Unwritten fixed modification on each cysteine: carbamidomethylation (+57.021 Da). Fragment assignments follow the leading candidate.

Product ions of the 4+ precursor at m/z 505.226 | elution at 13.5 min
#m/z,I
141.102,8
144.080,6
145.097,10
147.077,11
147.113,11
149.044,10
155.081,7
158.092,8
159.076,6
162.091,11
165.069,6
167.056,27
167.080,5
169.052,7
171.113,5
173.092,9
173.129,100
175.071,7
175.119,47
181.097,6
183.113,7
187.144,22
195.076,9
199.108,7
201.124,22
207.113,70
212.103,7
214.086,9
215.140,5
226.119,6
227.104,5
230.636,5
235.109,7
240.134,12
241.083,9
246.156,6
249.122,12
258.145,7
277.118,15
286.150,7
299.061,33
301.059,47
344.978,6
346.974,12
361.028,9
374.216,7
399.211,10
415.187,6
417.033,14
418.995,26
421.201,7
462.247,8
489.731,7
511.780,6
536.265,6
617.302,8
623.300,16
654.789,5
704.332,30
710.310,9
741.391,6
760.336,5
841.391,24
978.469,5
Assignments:
- y1 +R, 175.119
- y3 +AQ, 374.216
- y5 +NE, 617.302
- y6 +S, 704.332
- y7 +H, 841.391
- y7++, 421.201
- y8++ +H, 489.731
- y11++ +SNE, 654.789
- b2 +SI, 201.124
- y1-NH3, 158.092
- y2-NH3, 286.150
- b2-H2O, 183.113
- a2, 173.129
Leading candidate: SISFM(+15.99)QSNEHHSNEAQR
Chance of being right: 99%
Monoisotopic mass: 2016.8708 Da | Share of listed intensity explained: 32% | Cleavages seen: 8 of 16 | Measured neutral mass: 2016.875 Da | Residues whose order the peaks leave open: S1-I2, S3-Q6, S7-E9, N13-E14, A15-Q16

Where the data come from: Proteolytic enzyme: trypsin. Fragmentation by HCD.